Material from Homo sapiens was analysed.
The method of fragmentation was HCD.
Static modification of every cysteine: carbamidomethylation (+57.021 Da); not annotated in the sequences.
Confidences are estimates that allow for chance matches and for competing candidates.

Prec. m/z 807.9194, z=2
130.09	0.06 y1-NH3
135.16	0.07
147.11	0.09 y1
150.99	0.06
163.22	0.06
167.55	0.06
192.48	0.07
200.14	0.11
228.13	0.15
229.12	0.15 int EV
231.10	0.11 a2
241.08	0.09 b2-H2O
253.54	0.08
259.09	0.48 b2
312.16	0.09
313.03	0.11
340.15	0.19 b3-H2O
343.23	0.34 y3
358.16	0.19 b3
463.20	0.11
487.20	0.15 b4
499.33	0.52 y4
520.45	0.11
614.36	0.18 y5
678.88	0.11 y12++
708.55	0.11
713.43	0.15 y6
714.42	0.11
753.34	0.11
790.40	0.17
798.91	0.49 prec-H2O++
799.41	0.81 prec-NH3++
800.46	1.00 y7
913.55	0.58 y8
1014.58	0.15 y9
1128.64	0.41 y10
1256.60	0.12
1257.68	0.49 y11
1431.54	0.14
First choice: EEVENTISVDRPVK - very strong
Theoretical neutral mass: 1613.8261 Da; Mass error: -1.1 ppm; Explained intensity: 78%; Protein's organism: Homo sapiens; Neutral mass: 1613.824 Da